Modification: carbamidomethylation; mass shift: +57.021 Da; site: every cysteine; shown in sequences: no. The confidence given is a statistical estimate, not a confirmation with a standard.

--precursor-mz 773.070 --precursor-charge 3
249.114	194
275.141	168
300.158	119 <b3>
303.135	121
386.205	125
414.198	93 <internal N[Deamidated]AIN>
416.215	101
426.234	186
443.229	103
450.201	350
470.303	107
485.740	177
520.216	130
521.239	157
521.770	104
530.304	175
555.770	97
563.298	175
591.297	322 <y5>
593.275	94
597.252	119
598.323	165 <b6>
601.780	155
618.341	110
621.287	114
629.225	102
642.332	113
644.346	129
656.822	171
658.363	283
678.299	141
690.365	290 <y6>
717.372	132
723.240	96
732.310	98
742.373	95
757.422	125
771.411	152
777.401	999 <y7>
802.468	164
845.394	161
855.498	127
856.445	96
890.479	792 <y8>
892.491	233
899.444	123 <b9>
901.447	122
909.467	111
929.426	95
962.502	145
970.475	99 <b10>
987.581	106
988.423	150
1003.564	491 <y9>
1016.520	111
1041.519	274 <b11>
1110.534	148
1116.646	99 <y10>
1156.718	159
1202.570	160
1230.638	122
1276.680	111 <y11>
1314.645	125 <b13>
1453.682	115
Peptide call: IN[Deamidated]AINAATEAACLILSVDETVK 0.85; or INAIN[Deamidated]AATEAACLILSVDETVK 0.10
PTMs: deamidation on N2 | Formula: C99H169N25O36S | Bond coverage: 11 of 21 | Protein: T-complex protein 1 subunit eta (CCT7, Q9SF16) | Taxon: Arabidopsis thaliana | Precursor neutral mass: 2316.188 Da

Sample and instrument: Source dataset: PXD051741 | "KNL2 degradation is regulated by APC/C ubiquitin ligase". The sample is from Arabidopsis thaliana. Proteolysis: trypsin. Source instrument: maXis.